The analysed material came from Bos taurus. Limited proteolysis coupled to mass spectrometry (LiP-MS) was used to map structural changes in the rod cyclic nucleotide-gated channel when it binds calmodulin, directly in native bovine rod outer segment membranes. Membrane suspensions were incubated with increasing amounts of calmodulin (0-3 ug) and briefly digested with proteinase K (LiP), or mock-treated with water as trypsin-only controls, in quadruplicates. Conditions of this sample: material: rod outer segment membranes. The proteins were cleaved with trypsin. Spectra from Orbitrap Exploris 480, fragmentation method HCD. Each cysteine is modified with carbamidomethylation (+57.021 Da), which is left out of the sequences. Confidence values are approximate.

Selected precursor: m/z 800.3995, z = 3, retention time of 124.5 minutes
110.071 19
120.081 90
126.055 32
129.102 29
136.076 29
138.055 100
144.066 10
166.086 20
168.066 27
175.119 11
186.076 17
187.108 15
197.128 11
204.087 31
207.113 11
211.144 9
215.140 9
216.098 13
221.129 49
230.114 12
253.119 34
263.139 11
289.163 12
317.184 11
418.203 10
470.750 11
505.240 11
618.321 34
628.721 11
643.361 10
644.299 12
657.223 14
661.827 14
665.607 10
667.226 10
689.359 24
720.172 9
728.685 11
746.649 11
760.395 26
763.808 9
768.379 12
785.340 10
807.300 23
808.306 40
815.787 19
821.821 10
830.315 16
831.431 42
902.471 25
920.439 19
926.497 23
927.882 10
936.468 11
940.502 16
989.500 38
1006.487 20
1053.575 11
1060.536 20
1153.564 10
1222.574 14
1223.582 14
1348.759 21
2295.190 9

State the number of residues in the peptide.
The peptide is 23 residues long.

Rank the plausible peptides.
#1 KNFESLSEAFSVASAAAALSENR | 99%

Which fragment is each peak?
immonium F at 120.081 | y1 at 175.119 | internal-ASA at 230.114 | y4^2 at 253.119 | y2 at 289.163 | y3 at 418.203 | y4 at 505.240 | y5 at 618.321 | b12-17^2 at 661.827 | y6 at 689.359 | y7 at 760.395 | y8 at 831.431 | y9 at 902.471 | y10 at 989.500 | b9 at 1006.487 | y11 at 1060.536 | b10 at 1153.564 | b11-18 at 1222.574 | b11-18+i at 1223.582

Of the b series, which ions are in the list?
b9 and b10.

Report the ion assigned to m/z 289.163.
m/z 289.163 is y2: the last 2 residues (NR), charge 1+.